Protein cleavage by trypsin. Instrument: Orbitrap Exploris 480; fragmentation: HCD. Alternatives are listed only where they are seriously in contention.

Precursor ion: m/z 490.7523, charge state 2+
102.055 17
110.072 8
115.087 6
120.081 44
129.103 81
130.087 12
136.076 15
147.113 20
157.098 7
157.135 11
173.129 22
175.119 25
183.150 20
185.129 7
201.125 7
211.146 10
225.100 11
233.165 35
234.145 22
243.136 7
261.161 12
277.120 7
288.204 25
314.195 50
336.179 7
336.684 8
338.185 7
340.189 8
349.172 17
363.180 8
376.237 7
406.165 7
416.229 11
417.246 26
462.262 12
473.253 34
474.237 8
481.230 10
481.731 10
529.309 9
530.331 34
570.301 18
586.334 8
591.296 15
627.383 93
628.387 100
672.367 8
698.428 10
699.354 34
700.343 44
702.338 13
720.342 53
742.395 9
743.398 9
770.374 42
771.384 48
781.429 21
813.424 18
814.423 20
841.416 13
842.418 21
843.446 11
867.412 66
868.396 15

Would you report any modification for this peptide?
No, none.

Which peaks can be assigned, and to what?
{"y1-18": 129.103, "y7": 867.412, "y6": 720.342, "immonium F": 120.081, "a2": 233.165, "y2": 234.145, "y1": 147.113, "immonium E": 102.055, "y3": 349.172, "y5": 591.296, "y6-18": 702.338, "y4": 462.262, "b2": 261.161, "y1-17": 130.087}

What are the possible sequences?
IFEEIDSK 99%

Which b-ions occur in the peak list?
b2.

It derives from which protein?
NurA domain-containing protein (MMP1209, Q6LXY5, Methanococcus maripaludis), residues 168 to 175.

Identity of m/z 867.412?
At m/z 867.412: y7, corresponding to the last 7 residues (FEEIDSK), charge 1+.

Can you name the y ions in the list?
y1, y2, y3, y4, y5, y6 and y7.